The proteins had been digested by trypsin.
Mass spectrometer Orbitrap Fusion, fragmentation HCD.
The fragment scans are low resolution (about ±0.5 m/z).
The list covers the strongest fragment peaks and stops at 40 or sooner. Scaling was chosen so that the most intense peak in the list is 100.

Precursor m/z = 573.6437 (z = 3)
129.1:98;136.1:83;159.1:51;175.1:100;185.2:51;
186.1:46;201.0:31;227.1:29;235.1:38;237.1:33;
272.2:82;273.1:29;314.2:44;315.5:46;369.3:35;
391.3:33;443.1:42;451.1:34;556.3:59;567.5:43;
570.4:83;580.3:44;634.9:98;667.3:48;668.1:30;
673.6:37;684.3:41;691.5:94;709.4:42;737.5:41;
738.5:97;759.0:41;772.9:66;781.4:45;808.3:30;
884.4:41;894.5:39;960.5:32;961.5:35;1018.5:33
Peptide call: SRETRAPLVEELYR
P(correct): 99%
Lower-ranked matches: none
Elemental formula: C74H123N23O24
Calculated mass: 1717.9111 Da
Share of listed intensity explained: 41%
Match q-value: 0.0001
Peak assignments: 136.1 = Y immonium; 175.1 = y1; 227.1 = b2-NH3; 451.1 = y3; 570.4 = b10(2+); 580.3 = y4; 634.9 = b11(2+); 691.5 = b12(2+); 709.4 = y5; 738.5 = y12(2+); 772.9 = b13(2+); 808.3 = y6; 1018.5 = y8